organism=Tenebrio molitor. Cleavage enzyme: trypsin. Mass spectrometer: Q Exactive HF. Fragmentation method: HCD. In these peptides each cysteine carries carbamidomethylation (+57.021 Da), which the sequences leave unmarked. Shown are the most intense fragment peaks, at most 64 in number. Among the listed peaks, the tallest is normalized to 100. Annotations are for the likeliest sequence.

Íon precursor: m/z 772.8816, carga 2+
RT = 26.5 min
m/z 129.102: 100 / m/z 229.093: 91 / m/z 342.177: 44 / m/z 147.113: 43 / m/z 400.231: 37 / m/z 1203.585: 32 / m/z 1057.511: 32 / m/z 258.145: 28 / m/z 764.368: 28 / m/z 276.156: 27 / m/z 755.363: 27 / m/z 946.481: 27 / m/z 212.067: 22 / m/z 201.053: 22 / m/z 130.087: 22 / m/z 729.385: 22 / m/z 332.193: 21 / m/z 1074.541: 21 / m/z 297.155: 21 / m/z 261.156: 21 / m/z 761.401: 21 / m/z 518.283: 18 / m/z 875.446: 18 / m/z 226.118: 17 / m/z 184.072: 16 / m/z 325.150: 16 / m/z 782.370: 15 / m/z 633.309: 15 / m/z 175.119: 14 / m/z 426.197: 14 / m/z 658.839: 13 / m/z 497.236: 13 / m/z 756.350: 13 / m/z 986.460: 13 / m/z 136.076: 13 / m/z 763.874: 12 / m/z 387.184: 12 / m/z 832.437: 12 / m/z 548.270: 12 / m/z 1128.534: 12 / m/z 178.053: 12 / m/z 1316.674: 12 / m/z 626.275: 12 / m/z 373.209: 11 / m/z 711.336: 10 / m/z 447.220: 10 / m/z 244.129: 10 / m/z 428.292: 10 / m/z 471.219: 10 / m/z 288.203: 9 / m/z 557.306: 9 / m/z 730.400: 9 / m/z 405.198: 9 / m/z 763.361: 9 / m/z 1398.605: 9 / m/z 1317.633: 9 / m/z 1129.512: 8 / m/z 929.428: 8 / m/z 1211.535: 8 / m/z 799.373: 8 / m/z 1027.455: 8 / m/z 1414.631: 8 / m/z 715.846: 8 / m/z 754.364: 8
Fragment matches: 147.11 = y(1) +K; 276.16 = y(2) +E; 405.20 = y(3) +E; 518.28 = y(4) +L; 633.31 = y(5) +D; 761.40 = y(6) +K; 875.45 = y(7) +N; 946.48 = y(8) +A; 1074.54 = y(9) +Q; 1203.59 = y(10) +E; 1316.67 = y(11) +L; 658.84 = y(11)++; 229.09 = b(2) +NN; 342.18 = b(3) +L; 471.22 = b(4) +E; 129.10 = y(1)-H2O; 130.09 = y(1)-NH3; 258.15 = y(2)-H2O; 387.18 = y(3)-H2O; 1057.51 = y(9)-NH3; 212.07 = b(2)-NH3; 325.15 = b(3)-NH3; 763.87 = prec-H2O++; 764.37 = prec-NH3++; 244.13 = internal-KD
Match: NNLEQANKDLEEK
ID confidence: 99%
Modified residues: none
Molecular formula: C63H105N19O26
Calculated monoisotopic mass: 1543.7478 Da
Bond coverage: 11 of 12
Protein match: Tropomyosin (GEV33_007527, A0A482D3R9)
Taxon: Tenebrio molitor
Precursor neutral mass: 1543.749 Da
Residues the ladder does not order: none